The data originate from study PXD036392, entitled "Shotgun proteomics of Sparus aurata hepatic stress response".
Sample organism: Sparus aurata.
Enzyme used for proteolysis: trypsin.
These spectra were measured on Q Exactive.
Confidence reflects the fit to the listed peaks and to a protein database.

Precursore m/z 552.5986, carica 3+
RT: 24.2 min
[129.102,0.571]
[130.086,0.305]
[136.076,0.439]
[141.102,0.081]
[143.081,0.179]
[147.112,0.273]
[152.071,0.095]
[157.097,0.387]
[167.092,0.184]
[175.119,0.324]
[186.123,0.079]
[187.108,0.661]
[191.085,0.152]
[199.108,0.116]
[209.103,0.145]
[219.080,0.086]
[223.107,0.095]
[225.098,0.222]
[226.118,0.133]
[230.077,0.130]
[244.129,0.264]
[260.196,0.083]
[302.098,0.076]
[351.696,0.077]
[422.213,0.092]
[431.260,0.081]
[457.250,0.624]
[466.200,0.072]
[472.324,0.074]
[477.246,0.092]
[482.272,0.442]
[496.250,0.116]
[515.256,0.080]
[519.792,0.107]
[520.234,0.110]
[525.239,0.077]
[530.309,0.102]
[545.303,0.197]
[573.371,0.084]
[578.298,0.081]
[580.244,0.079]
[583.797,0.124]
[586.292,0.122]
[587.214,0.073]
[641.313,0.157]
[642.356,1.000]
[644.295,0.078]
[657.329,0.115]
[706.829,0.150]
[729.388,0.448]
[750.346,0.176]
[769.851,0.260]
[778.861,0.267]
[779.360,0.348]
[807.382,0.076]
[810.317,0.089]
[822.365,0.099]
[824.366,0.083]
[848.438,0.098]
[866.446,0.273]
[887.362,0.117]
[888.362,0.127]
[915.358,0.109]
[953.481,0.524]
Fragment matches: {"147.112": "y1+", "260.196": "y2+", "431.260": "y4+", "545.303": "y6+", "642.356": "y7+", "729.388": "y8+", "866.446": "y9+", "953.481": "y10+", "477.246": "y10++", "583.797": "y12++", "641.313": "y13++", "706.829": "y14++", "750.346": "y15++", "778.861": "y16++", "157.097": "b2+", "244.129": "b3+", "130.086": "y1-NH3+", "848.438": "y9-H2O+", "769.851": "y16-H2O++", "226.118": "b3-H2O+", "587.214": "b6-NH3+", "129.102": "a2+", "187.108": "internal VS", "191.085": "internal SM-CO", "219.080": "internal SM", "225.098": "internal SH", "230.077": "internal DN", "496.250": "internal PGGGNI", "779.360": "y16++ 13C"}
Best hit: VGSMDNVSHSPGGGNIK
Confidence in the match: confident, 99%
Alternative assignments: n/a
Modified residues: none; Elemental formula: C67H110N22O25S; Intensity explained: 61%; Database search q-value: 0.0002; From protein: Microtubule-associated protein (A0A671YIS6); Species: Sparus aurata; Residues whose order the peaks leave open: N6-V7, G14-N15